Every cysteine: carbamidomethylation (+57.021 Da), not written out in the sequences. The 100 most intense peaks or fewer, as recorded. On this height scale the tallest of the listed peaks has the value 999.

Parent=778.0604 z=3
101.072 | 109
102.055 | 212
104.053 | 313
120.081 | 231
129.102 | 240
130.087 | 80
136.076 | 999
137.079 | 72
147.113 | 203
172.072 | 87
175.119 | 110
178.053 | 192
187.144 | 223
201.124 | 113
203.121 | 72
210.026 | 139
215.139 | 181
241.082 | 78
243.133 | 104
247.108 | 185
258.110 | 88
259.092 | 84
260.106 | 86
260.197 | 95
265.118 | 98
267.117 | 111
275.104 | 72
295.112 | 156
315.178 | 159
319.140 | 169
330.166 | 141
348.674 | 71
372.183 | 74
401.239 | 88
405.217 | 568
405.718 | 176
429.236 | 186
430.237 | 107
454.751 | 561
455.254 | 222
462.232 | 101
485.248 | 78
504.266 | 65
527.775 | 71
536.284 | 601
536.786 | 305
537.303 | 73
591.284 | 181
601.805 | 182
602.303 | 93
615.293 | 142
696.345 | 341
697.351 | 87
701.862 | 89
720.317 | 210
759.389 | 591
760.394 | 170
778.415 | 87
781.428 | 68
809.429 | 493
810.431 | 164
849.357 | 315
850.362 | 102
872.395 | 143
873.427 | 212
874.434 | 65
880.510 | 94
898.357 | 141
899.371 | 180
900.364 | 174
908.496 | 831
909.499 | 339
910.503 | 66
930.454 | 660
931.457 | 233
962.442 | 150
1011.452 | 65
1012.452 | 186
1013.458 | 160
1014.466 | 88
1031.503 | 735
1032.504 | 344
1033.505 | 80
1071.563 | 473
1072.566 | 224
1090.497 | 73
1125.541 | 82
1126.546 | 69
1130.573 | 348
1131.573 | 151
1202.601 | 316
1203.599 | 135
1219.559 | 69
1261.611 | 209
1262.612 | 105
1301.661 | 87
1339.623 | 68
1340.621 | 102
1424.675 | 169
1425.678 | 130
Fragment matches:
101.07  Imm-Q
102.06  Imm-E
104.05  Imm-M
129.10  y1-H2O+
130.09  y1-NH3+
136.08  Imm-Y
137.08  Imm-Y isotope
147.11  y1+
172.07  GN internal
201.12  VT internal
215.14  EI-CO internal
243.13  EI internal
258.11  EQ internal
260.20  y2+
267.12  YM-CO internal
295.11  YM internal
348.67  b6++
405.22  b7++
405.72  b7++ isotope
454.75  b8++
455.25  b8++ isotope
485.25  b4+
504.27  y4+
527.78  b9-NH3++
536.28  b9++
536.79  b9++ isotope
601.81  b10++
602.30  b10++ isotope
696.35  b6+
697.35  b6+ isotope
701.86  b12++
759.39  y7+
760.39  y7+ isotope
781.43  a7+
809.43  b7+
810.43  b7+ isotope
873.43  y8+
874.43  y8+ isotope
908.50  b8+
909.50  b8+ isotope
910.50  b8+ 2nd isotope
930.45  y9+
931.46  y9+ isotope
1031.50  y10+
1032.50  y10+ isotope
1033.51  y10+ 2nd isotope
1071.56  b9+
1072.57  b9+ isotope
1130.57  y11+
1131.57  y11+ isotope
1202.60  b10+
1203.60  b10+ isotope
1261.61  y12+
1262.61  y12+ isotope
1301.66  b11+
1424.68  y13+
1425.68  y13+ isotope
Putative peptide: REQAPNLVYMVTGNPASDEIK
Confidence: 0.99
Next best: nothing close
Modifications: none; Theoretical neutral mass: 2331.1529 Da; Mass error: +2.8 ppm; Matched intensity: 72%; Bond coverage: 13 of 20; Precursor neutral mass: 2331.159 Da

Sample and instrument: The sample originates from Homo sapiens. Conditions of this sample: strain: HUVEC; material: endothelial cell lysate immunoprecipitate; treatment: untreated; time: 0 min; method: nanoLC-MS/MS Q Exactive, label-free DDA. Spectra were acquired by HCD fragmentation.